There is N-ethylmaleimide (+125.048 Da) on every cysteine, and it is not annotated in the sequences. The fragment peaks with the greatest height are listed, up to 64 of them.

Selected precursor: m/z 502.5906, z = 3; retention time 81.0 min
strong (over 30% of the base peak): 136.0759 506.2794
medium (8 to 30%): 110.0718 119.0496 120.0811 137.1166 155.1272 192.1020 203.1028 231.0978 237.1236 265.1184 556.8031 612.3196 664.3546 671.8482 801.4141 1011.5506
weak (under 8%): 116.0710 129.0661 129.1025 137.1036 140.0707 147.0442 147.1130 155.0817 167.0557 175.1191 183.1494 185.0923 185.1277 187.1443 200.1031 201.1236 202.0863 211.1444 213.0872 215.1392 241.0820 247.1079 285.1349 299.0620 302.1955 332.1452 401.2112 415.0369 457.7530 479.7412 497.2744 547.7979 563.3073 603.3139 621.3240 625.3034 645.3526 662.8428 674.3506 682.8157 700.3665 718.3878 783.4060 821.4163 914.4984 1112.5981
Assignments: 155.1272 y1 +K(+8) | 302.1955 y2 +F | 563.3073 y4 +NF | 664.3546 y5 +T | 801.4141 y6 +H | 401.2112 y6^2 | 914.4984 y7 +L | 457.7530 y7^2 | 1011.5506 y8 +P | 506.2794 y8^2 | 1112.5981 y9 +T | 556.8031 y9^2 | 621.3240 y10^2 +E | 671.8482 y11^2 +T | 265.1184 b2 +YT | 137.1166 y1-H2O | 783.4060 y6-H2O | 497.2744 y8-H2O^2 | 547.7979 y9-H2O^2 | 612.3196 y10-H2O^2 | 662.8428 y11-H2O^2 | 247.1079 b2-H2O | 237.1236 a2 | 183.1494 PL-CO internal | 203.1028 TE-CO internal | 211.1444 PL internal | 213.0872 TE-H2O internal | 231.0978 TE internal | 332.1452 TET internal | 110.0718 immonium H | 120.0811 immonium F | 136.0759 immonium Y
Best hit: YTETPLHTNFFK(+8)
Match confidence: almost certain
Mods: a heavy SILAC label on K12
Chemical formula: C65[13C]6H100N14[15N]2O20
Theoretical neutral mass: 1504.7442 Da
Error: +3.8 ppm
Matched intensity: 72%
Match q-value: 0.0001
Protein: LD33793p (Dmel\CG8379, Q7KSU3)
Position in protein: 634-645
Organism: Drosophila melanogaster
Neutral mass: 1504.750 Da
Residues whose order the peaks leave open: N9-F10

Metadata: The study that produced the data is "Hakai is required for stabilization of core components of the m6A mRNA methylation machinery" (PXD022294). The sample is from Drosophila melanogaster. Sample details: strain: S2R+; material: cells; silac mix: Hakai knockdown (heavy) vs lacZ control knockdown (light), forward. The peptides result from digestion with trypsin. Precursors were fragmented using HCD; instrument: Q Exactive Plus.